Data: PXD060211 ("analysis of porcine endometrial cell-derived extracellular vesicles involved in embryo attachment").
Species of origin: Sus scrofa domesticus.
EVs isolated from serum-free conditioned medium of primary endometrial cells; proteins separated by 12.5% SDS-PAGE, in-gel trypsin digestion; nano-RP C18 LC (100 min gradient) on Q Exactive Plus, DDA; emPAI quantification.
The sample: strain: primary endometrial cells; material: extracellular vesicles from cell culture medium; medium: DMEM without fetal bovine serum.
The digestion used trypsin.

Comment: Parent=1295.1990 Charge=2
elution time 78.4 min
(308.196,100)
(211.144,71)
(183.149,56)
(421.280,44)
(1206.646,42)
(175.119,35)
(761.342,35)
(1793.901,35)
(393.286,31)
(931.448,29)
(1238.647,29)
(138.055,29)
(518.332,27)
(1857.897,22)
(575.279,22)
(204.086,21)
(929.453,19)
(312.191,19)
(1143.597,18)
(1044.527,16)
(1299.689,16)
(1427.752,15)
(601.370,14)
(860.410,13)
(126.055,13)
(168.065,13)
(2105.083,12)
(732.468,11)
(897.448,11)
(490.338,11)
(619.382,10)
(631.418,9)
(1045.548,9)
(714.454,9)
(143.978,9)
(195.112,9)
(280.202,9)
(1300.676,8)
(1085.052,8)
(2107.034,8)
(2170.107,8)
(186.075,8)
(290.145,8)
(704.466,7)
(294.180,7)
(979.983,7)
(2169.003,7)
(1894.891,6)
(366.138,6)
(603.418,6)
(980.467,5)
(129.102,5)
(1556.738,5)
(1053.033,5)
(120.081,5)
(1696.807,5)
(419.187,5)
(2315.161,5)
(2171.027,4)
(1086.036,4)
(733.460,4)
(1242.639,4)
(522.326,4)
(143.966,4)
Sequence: LPPLPITPGM(+15.99)EGAGVVIAVGEGVEDR (75%) / LPPLPITP(+15.99)GMEGAGVVIAVGEGVEDR (15%)
Same sequence; the site is what is uncertain.
Neutral mass: 2588.383 Da
Fragment assignments under the best match:
y1+	175.12
a2+	183.15
int PP	195.11
b2+	211.14
a3+	280.20
y2+	290.15
int PIT-H2O	294.18
b3+	308.20
int PIT	312.19
a4+	393.29
y3+	419.19
b4+	421.28
a5+	490.34
b5+	518.33
int PLPIT	522.33
y5+	575.28
a6+	603.42
int PPLPIT	619.38
b6+	631.42
a7+	704.47
b7-H2O+	714.45
b7+	732.47
y7+	761.34
y8+	860.41
y19-CH4SO++	897.45
y19++	929.45
y9+	931.45
y20++	979.98
y10+	1044.53
y22++	1085.05
y11+	1143.60
y25-CH4SO++	1206.65
y25++	1238.65
y13+	1299.69
y15+	1427.75
y19-CH4SO+	1793.90
y19+	1857.90
y22-CH4SO+	2105.08